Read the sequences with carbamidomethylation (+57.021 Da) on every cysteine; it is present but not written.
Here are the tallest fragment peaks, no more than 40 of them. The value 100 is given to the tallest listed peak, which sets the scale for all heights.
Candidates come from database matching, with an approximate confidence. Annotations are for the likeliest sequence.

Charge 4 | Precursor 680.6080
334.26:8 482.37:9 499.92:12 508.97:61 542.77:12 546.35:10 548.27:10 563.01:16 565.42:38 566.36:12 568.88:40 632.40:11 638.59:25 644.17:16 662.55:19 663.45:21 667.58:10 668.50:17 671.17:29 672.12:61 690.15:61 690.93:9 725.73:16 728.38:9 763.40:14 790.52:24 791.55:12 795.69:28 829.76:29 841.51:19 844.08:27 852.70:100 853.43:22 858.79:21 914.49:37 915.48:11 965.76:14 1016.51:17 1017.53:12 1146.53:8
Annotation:
y9(2+) 508.97
y5 546.35
b15(3+) 568.88
b11(2+) 632.40
b17(3+) 644.17
y12-18(2+) 662.55
y12(2+) 671.17
b12(2+) 690.15
b20(3+) 763.40
y7 790.52
y7 iso1 791.55
b14(2+) 795.69
b22(3+) 829.76
b15(2+) 852.70
b23(3+) 858.79
b17(2+) 965.76
y9 1016.51
y9 iso1 1017.53
Suggested sequence: REPPKVDLSQLDPNNPELMLQASK (90%)
PTMs: none
Elemental formula: C117H195N33O39S
Error: +0.7 ppm
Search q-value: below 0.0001
Precursor neutral mass: 2718.403 Da
Residues whose order the peaks leave open: R1-L11, P13-N14, P16-E17, L18-M19, Q21-A22

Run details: Organism: Magallana gigas. Experimental condition: material: gill mitochondria; extract: phosphoprotein-enriched mitochondrial proteins. For digestion, trypsin was used. Low-resolution MS/MS; allow 0.5 m/z on fragment masses.